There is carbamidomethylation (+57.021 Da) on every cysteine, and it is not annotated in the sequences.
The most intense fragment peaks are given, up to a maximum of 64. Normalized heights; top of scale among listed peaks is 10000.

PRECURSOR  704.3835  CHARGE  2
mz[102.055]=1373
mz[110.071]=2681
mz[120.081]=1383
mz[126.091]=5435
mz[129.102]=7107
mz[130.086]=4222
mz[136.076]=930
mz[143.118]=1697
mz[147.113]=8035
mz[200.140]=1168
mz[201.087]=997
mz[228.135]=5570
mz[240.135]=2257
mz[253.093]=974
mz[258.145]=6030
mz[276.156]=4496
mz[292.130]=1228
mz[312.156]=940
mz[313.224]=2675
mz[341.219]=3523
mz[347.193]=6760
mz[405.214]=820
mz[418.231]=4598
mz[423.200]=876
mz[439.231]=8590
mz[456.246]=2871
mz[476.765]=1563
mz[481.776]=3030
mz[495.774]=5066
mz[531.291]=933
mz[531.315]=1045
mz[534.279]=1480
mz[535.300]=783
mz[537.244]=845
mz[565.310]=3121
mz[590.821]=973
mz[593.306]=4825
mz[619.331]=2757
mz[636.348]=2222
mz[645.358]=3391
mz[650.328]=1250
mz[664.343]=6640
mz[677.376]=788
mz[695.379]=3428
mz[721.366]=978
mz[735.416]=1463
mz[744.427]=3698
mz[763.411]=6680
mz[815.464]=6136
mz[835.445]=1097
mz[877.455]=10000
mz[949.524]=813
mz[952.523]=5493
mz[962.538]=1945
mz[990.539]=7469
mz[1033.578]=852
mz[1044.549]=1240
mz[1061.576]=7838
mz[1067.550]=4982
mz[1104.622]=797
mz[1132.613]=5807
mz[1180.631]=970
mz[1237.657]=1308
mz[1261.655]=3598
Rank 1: [Acetyl]-KGIDHAVNLAAEK
Assignment confidence: almost certain
Mods: acetylation on the N-terminus
Precursor error: +0.5 ppm
Explained intensity: 89%
Backbone bonds with an ion: 12 of 12
Observed mass: 1406.752 Da
Order not fixed by the main ion series: none
Ion assignments: 102.055: imm. E, 110.071: imm. H, 129.102: y1-H2O+, 130.086: y1-NH3+, 143.118: a1+, 147.113: y1+, 200.140: a2+, 201.087: internal AE, 228.135: b2+, 253.093: internal DH, 258.145: y2-H2O+, 276.156: y2+, 313.224: a3+, 341.219: b3+, 347.193: y3+, 418.231: y4+, 423.200: internal GIDH, 439.231: b8++, 456.246: b4+, 476.765: y9++, 495.774: b9++, 531.291: b10++, 531.315: y5+, 534.279: y10++, 565.310: a5+, 590.821: y11++, 593.306: b5+, 619.331: y12++, 636.348: a6+, 645.358: y6+, 664.343: b6+, 695.379: precursor-H2O++, 735.416: a7+, 744.427: y7+, 763.411: b7+, 815.464: y8+, 877.455: b8+, 952.523: y9+, 962.538: a9+, 990.539: b9+, 1033.578: a10+, 1044.549: b10-NH3+, 1061.576: b10+, 1067.550: y10+, 1104.622: a11+, 1132.613: b11+, 1180.631: y11+, 1237.657: y12+, 1261.655: b12+

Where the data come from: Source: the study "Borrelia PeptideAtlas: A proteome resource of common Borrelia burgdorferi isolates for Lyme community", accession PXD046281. Species: Borreliella burgdorferi. Sample conditions: run type: fraction series; strain: B31-5A4; extract: total proteome, high pH reversed-phase fractionation; fraction: fraction 14.